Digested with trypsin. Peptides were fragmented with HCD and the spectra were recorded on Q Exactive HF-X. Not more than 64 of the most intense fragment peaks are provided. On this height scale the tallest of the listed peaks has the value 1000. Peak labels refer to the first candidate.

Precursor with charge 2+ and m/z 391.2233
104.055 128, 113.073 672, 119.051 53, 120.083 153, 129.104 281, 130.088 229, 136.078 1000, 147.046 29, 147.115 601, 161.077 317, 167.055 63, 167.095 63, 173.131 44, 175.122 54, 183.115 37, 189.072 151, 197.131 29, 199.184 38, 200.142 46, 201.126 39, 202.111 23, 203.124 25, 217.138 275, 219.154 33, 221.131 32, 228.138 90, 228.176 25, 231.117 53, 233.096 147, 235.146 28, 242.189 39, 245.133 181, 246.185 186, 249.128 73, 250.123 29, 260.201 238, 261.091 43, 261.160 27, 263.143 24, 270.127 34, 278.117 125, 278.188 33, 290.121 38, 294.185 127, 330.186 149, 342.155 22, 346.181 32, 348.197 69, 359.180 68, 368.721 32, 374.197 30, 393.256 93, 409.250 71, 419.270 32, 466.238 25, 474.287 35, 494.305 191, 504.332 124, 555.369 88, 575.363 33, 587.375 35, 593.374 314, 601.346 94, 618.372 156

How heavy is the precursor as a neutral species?
From (m/z − 1.00728) × 2 we get 780.432 Da.

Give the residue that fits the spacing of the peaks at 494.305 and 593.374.
Observed 99.069, residue mass 99.068, matched to valine (V).

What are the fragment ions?
147.115 y1; 161.077 a2; 593.374 y5; 129.104 y1-H2O; 130.088 y1-NH3; 494.305 y4; 246.185 y2; 120.083 immonium F; 189.072 b2; 330.186 internal VTF-H2O; 104.055 immonium M; 393.256 y3; 348.197 internal VTF; 270.127 b3-H2O; 575.363 y5-H2O; 228.176 y2-H2O

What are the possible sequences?
GMVTFVK - 99%

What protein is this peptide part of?
Ribosomal RNA small subunit methyltransferase H (rsmH, A0AAW8R8B3, Carnobacterium divergens), residues 74 to 80; number of other genes with the same peptide: 1.

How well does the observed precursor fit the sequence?
Expected m/z 391.2175; deviation +14.9 ppm.

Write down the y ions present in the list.
y1, y2, y3, y4 and y5.